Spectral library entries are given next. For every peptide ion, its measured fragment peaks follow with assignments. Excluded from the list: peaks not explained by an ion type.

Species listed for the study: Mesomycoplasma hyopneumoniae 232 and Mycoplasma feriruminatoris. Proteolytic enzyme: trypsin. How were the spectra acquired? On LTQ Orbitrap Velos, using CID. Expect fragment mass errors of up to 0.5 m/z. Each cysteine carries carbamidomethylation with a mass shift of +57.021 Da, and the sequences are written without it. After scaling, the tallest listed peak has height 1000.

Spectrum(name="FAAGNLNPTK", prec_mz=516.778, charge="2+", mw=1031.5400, MZ=np.array([814.5, 743.4, 219.1, 459.3, 345.2, 191.0, 815.5, 572.3, 407.8, 686.4, 444.2, 671.4, 885.5, 744.4, 688.4, 290.1, 886.5, 574.3, 461.3, 460.4]), intensity=np.array([1000, 381, 250, 225, 221, 194, 186, 154, 125, 113, 102, 95, 85, 72, 61, 55, 47, 39, 36, 35]), ion=["y8", "y7", "b2", "y4", "y3", "a2", "y8+i", "y5", "y8^2", "y6", "b5-NH3", "b7-NH3", "y9", "y7+i", "b7", "b3", "b9", "b6", "b5", "y4+i"])
ID confidence: very high

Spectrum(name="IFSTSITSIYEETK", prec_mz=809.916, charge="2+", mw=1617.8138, MZ=np.array([970.5, 869.5, 1358.7, 669.3, 1083.6, 1170.7, 971.6, 782.5, 753.5, 1359.7, 870.5, 1084.7, 1271.6, 631.4, 506.2, 518.3, 932.6, 1171.7, 732.5, 1152.7, 1340.8, 783.5, 950.5, 431.3, 636.5, 1095.6, 488.3]), intensity=np.array([1000, 456, 426, 372, 266, 232, 221, 194, 192, 137, 91, 91, 83, 73, 69, 61, 61, 51, 40, 39, 39, 36, 33, 33, 32, 32, 31]), ion=["y8", "y7", "y12", "y5", "y9", "y10", "y8+i", "y6", "y13^2", "y12+i", "y7+i", "y9+i", "y11", "b6-H2O", "y4", "b5-H2O", "b9-H2O", "y10+i", "b7-H2O", "y10-H2O", "y12-H2O", "y6+i", "b9", "b4-H2O", "y11^2", "b10-H2O", "y4-H2O"])
ID confidence: very high